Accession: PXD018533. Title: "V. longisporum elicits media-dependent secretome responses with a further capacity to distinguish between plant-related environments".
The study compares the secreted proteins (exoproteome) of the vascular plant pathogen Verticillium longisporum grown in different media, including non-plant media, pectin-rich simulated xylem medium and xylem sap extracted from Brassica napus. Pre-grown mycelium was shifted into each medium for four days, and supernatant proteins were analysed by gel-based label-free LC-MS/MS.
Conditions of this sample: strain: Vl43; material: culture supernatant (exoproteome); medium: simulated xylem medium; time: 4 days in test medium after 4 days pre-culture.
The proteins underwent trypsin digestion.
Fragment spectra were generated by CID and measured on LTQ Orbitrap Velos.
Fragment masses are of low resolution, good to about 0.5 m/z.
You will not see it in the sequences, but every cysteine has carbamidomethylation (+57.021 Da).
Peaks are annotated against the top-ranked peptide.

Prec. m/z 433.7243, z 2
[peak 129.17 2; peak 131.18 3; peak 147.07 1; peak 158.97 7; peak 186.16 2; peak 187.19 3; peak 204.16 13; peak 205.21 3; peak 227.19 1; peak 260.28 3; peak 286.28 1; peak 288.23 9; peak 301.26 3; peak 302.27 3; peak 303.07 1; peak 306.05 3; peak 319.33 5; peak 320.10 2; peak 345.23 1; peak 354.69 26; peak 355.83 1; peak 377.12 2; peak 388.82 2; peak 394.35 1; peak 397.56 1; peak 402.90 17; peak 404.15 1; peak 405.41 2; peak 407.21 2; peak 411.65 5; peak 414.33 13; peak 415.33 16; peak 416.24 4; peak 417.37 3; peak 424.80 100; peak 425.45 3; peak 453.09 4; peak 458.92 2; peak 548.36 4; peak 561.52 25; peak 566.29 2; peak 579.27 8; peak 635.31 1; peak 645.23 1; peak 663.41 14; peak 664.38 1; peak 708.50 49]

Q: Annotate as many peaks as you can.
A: 204.16 -> y2, 301.26 -> y3, 414.33 -> y4, 561.52 -> y5, 708.50 -> y6, 354.69 -> y6^2, 405.41 -> y7^2, 158.97 -> b2, 306.05 -> b3, 663.41 -> b6, 187.19 -> y2-NH3, 288.23 -> b3-H2O, 548.36 -> b5-H2O, 131.18 -> a2, 424.80 -> precursor-H2O^2, 664.38 -> b6 iso1

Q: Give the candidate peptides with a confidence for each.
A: {"GTFFLN(-nh3)GK": 0.90}

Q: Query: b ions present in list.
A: b2, b3 and b6.

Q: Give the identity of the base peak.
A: You are looking at precursor-H2O^2 at m/z 424.80, which corresponds to the whole peptide after loss of water.